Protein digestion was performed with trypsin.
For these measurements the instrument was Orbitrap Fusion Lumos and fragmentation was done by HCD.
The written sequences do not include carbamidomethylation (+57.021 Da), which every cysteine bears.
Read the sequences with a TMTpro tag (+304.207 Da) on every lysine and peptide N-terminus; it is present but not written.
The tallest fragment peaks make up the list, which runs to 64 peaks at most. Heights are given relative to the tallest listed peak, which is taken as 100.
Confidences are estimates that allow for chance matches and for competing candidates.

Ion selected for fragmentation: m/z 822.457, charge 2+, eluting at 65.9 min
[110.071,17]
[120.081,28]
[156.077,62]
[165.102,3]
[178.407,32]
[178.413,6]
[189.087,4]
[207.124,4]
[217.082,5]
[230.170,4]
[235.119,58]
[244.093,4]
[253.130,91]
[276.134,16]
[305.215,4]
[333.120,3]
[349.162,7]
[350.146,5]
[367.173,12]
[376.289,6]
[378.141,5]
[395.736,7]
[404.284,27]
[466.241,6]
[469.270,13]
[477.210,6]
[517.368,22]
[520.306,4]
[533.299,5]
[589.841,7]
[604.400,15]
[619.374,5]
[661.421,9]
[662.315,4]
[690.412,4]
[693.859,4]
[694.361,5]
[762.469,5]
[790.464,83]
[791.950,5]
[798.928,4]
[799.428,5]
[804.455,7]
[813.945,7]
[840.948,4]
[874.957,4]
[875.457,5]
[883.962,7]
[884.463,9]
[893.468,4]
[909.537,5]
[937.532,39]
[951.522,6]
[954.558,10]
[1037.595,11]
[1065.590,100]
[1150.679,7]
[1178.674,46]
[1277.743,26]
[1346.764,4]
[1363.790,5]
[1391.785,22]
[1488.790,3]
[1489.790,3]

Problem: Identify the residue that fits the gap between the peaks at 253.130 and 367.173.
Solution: The peaks are 114.043 apart, matching asparagine (N) with residue mass 114.043.

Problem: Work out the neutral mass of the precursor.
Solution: The neutral mass is 1642.899 Da, from (m/z − 1.00728) × 2.

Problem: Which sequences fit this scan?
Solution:
1. VLSGEFQIVNPH: 0.99

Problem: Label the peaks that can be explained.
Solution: y1 (156.077) | y2 (253.130) | y3 (367.173) | y4 (466.241) | b1 (404.284) | b2 (517.368) | b3 (604.400) | b4 (661.421) | b5 (790.464) | b6 (937.532) | b7 (1065.590) | b8 (1178.674) | b9 (1277.743) | b10 (1391.785) | y2-H2O (235.119) | y3-H2O (349.162) | y3-NH3 (350.146) | a1 (376.289) | a5 (762.469) | a6 (909.537) | a7 (1037.595) | a8 (1150.679) | a10 (1363.790) | parent-NH3++ (813.945) | int FQ (276.134) | imm H (110.071) | imm F (120.081) | whole tag (305.215)